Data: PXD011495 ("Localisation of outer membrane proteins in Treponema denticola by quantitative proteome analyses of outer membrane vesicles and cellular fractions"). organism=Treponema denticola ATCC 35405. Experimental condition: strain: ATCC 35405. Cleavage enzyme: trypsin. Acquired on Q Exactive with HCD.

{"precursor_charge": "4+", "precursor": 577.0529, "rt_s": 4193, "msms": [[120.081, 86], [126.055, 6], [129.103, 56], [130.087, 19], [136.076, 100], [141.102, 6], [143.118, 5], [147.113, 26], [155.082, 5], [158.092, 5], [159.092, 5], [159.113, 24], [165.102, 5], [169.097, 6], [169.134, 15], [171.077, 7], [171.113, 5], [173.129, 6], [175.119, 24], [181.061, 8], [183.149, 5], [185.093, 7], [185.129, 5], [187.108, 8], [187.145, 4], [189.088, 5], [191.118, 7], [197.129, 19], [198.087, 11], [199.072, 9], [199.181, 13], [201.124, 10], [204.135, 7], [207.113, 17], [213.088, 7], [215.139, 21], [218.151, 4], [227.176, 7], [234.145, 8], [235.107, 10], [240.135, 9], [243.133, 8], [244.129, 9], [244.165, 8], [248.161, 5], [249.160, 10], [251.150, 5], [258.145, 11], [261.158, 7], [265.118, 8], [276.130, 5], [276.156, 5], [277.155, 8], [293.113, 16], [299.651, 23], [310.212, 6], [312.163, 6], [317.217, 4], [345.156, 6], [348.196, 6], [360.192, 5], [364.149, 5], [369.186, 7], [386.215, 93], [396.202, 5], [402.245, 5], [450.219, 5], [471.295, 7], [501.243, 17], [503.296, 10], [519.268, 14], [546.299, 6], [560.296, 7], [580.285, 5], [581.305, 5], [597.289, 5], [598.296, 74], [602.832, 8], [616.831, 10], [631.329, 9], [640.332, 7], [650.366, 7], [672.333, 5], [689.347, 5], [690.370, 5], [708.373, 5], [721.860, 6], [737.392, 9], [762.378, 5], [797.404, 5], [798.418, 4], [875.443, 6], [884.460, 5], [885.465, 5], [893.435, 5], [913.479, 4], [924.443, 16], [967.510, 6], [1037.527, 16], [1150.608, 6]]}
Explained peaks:
mz,ion
120.081,immonium F
136.076,immonium Y
155.082,int(GP)
158.092,y1-NH3
165.102,y3++
169.134,int(PV-CO)
173.129,int(SL-CO)
175.119,y1
185.093,int(DP-CO)
185.129,int(LA)
197.129,int(PV)
201.124,int(SL)
213.088,int(DP)
244.129,int(KD)
249.160,int(YL-CO)
277.155,int(YL)
299.651,y6++
312.163,y3-NH3
360.192,int(PVY)
369.186,y4-NH3
386.215,y4
501.243,y5
580.285,y6-H2O
598.296,y6
616.831,b11++
689.347,b6
690.370,b12++
798.418,y8
885.465,b8
1037.527,b19++
Top hit: KTDTKDPVYLAFQSLPDGPGR, 0.99
Molecular formula: C103H161N27O33; Monoisotopic mass: 2304.1750 Da; Bond coverage: 11 of 20; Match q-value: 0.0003; Precursor neutral mass: 2304.182 Da; Order taken from the database: K1-D6, P7-V8, Y9-A11, S14-L15